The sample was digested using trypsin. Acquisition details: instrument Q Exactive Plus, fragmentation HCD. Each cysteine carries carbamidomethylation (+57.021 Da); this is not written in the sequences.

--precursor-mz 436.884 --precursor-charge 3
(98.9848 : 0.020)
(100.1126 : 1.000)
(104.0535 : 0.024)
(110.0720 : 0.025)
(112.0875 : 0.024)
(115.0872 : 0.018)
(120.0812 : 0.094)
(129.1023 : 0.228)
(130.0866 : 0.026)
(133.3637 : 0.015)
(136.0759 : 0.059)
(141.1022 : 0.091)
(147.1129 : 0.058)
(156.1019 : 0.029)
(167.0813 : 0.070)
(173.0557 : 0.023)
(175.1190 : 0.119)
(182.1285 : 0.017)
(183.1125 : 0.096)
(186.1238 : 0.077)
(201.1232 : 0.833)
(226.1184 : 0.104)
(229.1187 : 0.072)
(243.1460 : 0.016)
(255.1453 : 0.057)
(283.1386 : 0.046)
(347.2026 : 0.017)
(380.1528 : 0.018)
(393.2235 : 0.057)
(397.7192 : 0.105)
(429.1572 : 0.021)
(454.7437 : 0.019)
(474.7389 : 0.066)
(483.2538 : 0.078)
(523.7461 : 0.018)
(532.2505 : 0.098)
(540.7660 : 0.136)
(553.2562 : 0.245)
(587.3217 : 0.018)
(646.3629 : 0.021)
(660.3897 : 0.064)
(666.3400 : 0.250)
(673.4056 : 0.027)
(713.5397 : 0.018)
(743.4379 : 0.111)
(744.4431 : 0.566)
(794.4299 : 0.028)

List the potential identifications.
DLDGNKLCAFR
Confidence: 99%
Alternative assignments: nothing close

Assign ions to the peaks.
175.1190 → y1 +R
393.2235 → y3 +AF
553.2562 → y4 +C
666.3400 → y5 +L
794.4299 → y6 +K
397.7192 → y6 2+
454.7437 → y7 2+ +N
483.2538 → y8 2+ +G
540.7660 → y9 2+ +D
229.1187 → b2 +DL
474.7389 → y8-NH3 2+
532.2505 → y9-NH3 2+
201.1232 → a2
173.0557 → int DG
243.1460 → int NK
112.0875 → Imm-R-NH3
120.0812 → Imm-F